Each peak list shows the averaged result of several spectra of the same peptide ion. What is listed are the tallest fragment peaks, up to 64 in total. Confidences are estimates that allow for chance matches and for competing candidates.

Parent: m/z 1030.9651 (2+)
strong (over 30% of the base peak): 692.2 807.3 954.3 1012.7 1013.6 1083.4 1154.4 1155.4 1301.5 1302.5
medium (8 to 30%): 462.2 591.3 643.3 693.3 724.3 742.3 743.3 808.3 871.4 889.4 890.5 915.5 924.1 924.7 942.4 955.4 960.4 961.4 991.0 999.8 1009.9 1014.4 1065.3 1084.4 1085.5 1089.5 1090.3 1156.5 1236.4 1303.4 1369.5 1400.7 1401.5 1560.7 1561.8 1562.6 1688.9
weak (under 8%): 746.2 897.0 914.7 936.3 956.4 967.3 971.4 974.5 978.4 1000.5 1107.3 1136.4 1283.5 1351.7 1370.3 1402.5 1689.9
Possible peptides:
1. LTGTGAC(+57.02)VFAEFDTESEAR | 99%
Chemical formula: C87H133N23O33S
Monoisotopic mass: 2059.9157 Da
Share of listed intensity explained: 75%
Fragment annotation:
- y4, 462.2
- y5, 591.3
- y6, 692.2
- y7, 807.3
- y8, 954.3
- y9, 1083.4
- y10, 1154.4
- y11, 1301.5
- y12, 1400.7
- y13, 1560.7
- y17(2+), 924.1
- y18(2+), 974.5
- b10, 978.4
- b13, 1369.5
- y8-18, 936.3
- y9-18, 1065.3
- y10-18, 1136.4
- y11-18, 1283.5
- b7-18, 643.3
- b8-18, 742.3
- b9-18, 889.4
- b10-18, 960.4
- b11-18, 1089.5
- b13-18, 1351.7
- y6+i, 693.3
- b8-18+i, 743.3
- y7+i, 808.3
- b9-18+i, 890.5
- y8+i, 955.4
- b10-18+i, 961.4
- y9+i, 1084.4
- b11-18+i, 1090.3
- y10+i, 1155.4
- y11+i, 1302.5
- b13+i, 1370.3
- y12+i, 1401.5
- y13+i, 1561.8

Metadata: Sample origin: Escherichia coli. Fragmentation by CID. MS2 resolution: low (0.5 m/z tolerance).